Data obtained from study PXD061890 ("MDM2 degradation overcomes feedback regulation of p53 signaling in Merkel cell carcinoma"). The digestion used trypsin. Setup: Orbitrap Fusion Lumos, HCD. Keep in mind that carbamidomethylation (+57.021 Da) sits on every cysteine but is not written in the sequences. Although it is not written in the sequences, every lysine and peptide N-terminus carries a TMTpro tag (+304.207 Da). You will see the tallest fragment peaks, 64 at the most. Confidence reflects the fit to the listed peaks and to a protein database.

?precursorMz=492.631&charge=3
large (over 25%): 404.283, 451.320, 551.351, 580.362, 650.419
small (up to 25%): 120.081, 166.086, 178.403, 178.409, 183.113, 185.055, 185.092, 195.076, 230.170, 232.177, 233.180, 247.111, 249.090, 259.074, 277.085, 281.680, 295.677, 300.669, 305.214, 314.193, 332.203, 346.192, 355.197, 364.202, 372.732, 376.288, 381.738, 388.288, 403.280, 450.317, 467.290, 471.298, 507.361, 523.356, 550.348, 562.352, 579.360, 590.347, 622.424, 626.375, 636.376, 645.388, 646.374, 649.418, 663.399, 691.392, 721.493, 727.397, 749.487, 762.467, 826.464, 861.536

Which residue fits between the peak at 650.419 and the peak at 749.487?
For a gap of 99.068, the match is valine (V), with residue mass 99.068.

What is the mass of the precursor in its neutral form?
It comes to 1474.871 Da, via (m/z − 1.00728) × 3.

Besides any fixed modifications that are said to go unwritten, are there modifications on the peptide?
Yes, it carries oxidation on M5.

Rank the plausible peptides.
VFVVM(+15.99)EK (99%)

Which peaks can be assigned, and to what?
b2 551.351; b3 650.419; b1 404.283; y2 580.362; y1 451.320; y3-CH4SO 663.399; b4 749.487; a3 622.424; y3 727.397; y3-CH4SO(2+) 332.203; whole tag 305.214; y2-H2O 562.352; a1 376.288; a2 523.356; Imm-F 120.081; y4-CH4SO 762.467; precursor-CH4SO(3+) 471.298; y3(2+) 364.202; a4 721.493; internal M(+15.99)E-CO 249.090; internal M(+15.99)E 277.085; internal M(+15.99)E-H2O 259.074; y2-H2O(2+) 281.680; y4 826.464; internal VM(+15.99) 247.111; y3-H2O(2+) 355.197; y5-CH4SO 861.536

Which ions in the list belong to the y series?
y1, y2, y3 and y4.